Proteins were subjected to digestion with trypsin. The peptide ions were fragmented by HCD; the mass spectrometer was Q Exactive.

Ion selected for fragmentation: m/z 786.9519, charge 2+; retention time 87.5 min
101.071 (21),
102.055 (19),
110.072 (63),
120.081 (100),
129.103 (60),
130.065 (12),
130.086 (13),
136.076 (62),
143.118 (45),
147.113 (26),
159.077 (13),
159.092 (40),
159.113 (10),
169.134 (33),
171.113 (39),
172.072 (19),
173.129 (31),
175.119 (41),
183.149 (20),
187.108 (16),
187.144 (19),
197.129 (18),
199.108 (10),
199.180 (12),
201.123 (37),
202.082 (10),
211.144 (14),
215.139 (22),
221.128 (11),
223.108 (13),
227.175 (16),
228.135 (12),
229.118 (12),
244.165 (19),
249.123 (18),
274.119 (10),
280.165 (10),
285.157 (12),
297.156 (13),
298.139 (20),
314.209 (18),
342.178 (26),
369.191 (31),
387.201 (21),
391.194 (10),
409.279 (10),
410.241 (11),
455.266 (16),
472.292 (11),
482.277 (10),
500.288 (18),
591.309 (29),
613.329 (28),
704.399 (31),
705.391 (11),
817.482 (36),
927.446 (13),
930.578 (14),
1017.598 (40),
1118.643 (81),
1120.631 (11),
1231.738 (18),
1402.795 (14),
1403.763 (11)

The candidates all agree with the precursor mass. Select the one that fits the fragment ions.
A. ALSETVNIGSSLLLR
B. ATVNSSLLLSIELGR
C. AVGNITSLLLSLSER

The answer is C, AVGNITSLLLSLSER. Matched b and y ions: 1 for A, 1 for B and 13 for C.

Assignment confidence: 0.99
Identified fragments: 175.119 is y1 | 391.194 is y3 | 591.309 is y5 | 704.399 is y6 | 817.482 is y7 | 1017.598 is y9 | 1118.643 is y10 | 1231.738 is y11 | 1402.795 is y13 | 171.113 is b2 | 228.135 is b3 | 342.178 is b4 | 455.266 is b5 | 143.118 is a2 | 285.157 is internal GNI | 314.209 is internal SLL | 102.055 is imm(E)